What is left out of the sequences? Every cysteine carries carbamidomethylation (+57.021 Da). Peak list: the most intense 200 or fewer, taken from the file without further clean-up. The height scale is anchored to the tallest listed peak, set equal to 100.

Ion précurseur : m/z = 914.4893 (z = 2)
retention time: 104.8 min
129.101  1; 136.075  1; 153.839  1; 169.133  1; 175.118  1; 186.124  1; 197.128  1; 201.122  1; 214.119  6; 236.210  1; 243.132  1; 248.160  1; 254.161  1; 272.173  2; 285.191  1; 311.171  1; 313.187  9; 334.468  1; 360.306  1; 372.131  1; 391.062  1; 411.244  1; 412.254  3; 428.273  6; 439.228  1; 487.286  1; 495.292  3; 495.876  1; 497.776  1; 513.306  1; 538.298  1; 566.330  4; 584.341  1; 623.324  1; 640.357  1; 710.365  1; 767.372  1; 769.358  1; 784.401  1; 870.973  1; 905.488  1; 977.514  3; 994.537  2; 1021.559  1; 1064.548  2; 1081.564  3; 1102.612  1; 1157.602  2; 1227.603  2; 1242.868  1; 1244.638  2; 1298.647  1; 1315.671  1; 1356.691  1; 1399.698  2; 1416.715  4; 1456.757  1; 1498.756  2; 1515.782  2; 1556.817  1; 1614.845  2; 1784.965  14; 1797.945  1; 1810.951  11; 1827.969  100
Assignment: [+43.0058]-GIVVTAYSPLGSPDRPR (probable, 90%)
Formula: C80H130N24O25
Mass error: +0.1 ppm
Share of listed intensity explained: 81%
Bonds covered: 12 of 16
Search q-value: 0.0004
Precursor neutral mass: 1826.964 Da
Ions assigned: 175.12 y1+, 272.17 y2+, 428.27 y3+, 640.36 y5+, 784.40 y7+, 994.54 y9+, 497.78 y9++, 1081.56 y10+, 1244.64 y11+, 1315.67 y12+, 1416.72 y13+, 1515.78 y14+, 1614.85 y15+, 214.12 b2+, 313.19 b3+, 412.25 b4+, 513.31 b5+, 584.34 b6+, 1556.82 b15+, 254.16 y2-H2O+, 411.24 y3-NH3+, 623.32 y5-NH3+, 710.37 y6-NH3+, 767.37 y7-NH3+, 977.51 y9-NH3+, 1064.55 y10-NH3+, 1227.60 y11-NH3+, 1298.65 y12-NH3+, 1399.70 y13-NH3+, 1498.76 y14-NH3+, 495.29 b5-H2O+, 566.33 b6-H2O+, 186.12 a2+, 285.19 a3+, 905.49 parent-H2O++, 1827.97 parent+, 136.08 Y immonium

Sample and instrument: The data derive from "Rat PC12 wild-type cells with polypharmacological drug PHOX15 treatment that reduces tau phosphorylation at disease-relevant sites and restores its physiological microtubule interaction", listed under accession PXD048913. Organism of origin: Rattus norvegicus. Protein cleavage by trypsin. Acquisition was done on Q Exactive.